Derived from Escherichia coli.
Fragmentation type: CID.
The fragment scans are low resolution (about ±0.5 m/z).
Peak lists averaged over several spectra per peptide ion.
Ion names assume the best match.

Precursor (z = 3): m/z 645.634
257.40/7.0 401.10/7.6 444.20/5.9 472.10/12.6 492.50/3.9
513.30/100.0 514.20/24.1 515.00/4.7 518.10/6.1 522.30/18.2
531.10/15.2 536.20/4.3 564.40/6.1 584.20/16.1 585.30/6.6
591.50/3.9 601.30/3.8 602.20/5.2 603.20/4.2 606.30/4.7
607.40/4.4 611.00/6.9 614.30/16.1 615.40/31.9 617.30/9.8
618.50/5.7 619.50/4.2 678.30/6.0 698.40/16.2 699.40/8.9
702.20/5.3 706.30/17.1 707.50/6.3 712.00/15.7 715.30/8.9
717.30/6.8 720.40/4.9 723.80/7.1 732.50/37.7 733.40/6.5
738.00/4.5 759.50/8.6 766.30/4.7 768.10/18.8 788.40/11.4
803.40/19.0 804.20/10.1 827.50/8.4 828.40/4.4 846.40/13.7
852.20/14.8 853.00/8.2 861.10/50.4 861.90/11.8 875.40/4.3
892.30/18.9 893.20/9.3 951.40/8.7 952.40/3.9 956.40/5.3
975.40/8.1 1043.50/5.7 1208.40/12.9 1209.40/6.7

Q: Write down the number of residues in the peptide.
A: A total of 17 residues.

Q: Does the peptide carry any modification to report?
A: Negative.

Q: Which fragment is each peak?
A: 513.30 = y4 | 584.20 = y5 | 698.40 = y6 | 827.50 = y7 | 956.40 = y8 | 1043.50 = y9 | 522.30 = y9(2+) | 615.40 = y10(2+) | 732.50 = y12(2+) | 768.10 = y13(2+) | 803.40 = y14(2+) | 861.10 = y15(2+) | 401.10 = b4 | 472.10 = b5 | 706.30 = b7 | 892.30 = b8 | 712.00 = b13(2+) | 606.30 = y10-H2O(2+) | 617.30 = b6-H2O | 444.20 = a5 | 678.30 = a7 | 514.20 = y4 iso1 | 585.30 = y5 iso1 | 699.40 = y6 iso1 | 828.40 = y7 iso1 | 893.20 = b8 iso1

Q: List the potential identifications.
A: DVDAAYAWSEENAPLQR
Match confidence: 99%

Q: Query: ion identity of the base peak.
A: m/z: 513.30 | Ion: y4 | Description: the last 4 residues (PLQR), charge 1+

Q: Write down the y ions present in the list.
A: y4, y5, y6, y7, y8, y9, y10, y12, y13, y14 and y15.

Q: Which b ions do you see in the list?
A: b4, b5, b7, b8 and b13.

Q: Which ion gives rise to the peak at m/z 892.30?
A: m/z 892.30 is labelled b8, which refers to the first 8 residues (DVDAAYAW), charge 1+.